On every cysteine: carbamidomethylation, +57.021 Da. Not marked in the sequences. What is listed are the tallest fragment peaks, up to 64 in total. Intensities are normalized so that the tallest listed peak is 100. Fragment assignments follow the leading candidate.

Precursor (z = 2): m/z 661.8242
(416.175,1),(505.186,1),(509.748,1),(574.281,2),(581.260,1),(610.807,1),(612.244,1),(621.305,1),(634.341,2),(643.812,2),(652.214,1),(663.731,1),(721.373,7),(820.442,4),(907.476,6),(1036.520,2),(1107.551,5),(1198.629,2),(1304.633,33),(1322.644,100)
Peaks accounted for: 416.175 b4 | 634.341 y5 | 721.373 y6 | 820.442 y7 | 907.476 y8 | 1036.520 y9 | 1107.551 y10 | 1322.644 p
Suggested sequence: QSAESVSK(hib)SGEK
Assignment confidence: more likely than not, 80%
Alternative assignments: QSAESVSKSGEK(hib) [less likely, 5%]
Organism: Mus musculus
Observed mass: 1321.634 Da

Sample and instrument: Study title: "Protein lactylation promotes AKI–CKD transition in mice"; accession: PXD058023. Taxon: Mus musculus. Experimental condition: material: kidney. Proteins were cut into peptides with trypsin. Which instrument? timsTOF Pro. The peak lists were processed by MaxQuant, which moves fragments of known charge to their 1+ m/z.